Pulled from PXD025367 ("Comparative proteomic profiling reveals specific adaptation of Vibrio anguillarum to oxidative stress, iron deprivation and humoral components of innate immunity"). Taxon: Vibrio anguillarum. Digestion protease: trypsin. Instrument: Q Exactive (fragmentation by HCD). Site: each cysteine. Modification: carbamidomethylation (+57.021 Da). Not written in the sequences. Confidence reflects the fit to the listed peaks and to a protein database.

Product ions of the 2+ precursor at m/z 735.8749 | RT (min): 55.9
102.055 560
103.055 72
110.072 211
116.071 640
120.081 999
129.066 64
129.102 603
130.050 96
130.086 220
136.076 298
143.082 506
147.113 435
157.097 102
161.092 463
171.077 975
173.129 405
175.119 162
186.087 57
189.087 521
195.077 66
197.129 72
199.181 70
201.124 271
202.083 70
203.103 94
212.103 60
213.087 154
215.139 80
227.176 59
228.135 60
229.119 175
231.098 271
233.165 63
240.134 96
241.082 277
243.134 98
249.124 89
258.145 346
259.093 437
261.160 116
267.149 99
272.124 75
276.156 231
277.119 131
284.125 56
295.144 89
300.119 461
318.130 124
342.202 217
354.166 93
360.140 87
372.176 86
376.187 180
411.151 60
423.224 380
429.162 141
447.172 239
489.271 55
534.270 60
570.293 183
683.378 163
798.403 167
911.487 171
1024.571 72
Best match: STEEILDLFFEK
Estimated confidence: 99%
Mods: none; Molecular formula: C68H103N13O23; Monoisotopic mass: 1469.7290 Da; Precursor mass error: +4.3 ppm; Explained intensity: 77%; Bonds covered: 10 of 11; Protein: DNA-directed RNA polymerase subunit beta (rpoB, A0A1Q1L9C9); Protein positions: 216-227; Measured neutral mass: 1469.735 Da
Explained peaks:
102.055 560 imm(E)
103.055 72 ?
110.072 211 ?
116.071 640 ?
120.081 999 imm(F)
129.066 64 ?
129.102 603 y1-H2O
130.050 96 ?
130.086 220 y1-NH3
136.076 298 ?
143.082 506 ?
147.113 435 y1
157.097 102 ?
161.092 463 a2
171.077 975 b2-H2O
173.129 405 ?
175.119 162 ?
186.087 57 ?
189.087 521 b2
195.077 66 ?
197.129 72 ?
199.181 70 int IL-CO
201.124 271 int LD-CO
202.083 70 ?
203.103 94 int TE-CO
212.103 60 ?
213.087 154 int TE-H2O
215.139 80 int EI-CO
227.176 59 int IL
228.135 60 ?
229.119 175 int LD
231.098 271 int TE
233.165 63 int LF-CO
240.134 96 ?
241.082 277 int EE-H2O
243.134 98 int EI
249.124 89 int FE-CO
258.145 346 y2-H2O
259.093 437 int EE
261.160 116 int LF
267.149 99 int FF-CO
272.124 75 ?
276.156 231 y2
277.119 131 int FE
284.125 56 ?
295.144 89 int FF
300.119 461 b3-H2O
318.130 124 b3
342.202 217 int ILD
354.166 93 int EEI-H2O
360.140 87 int TEE
372.176 86 int EEI
376.187 180 int DLF
411.151 60 ?
423.224 380 y3
429.162 141 b4-H2O
447.172 239 b4
489.271 55 int LDLF
534.270 60 ?
570.293 183 y4
683.378 163 y5
798.403 167 y6
911.487 171 y7
1024.571 72 y8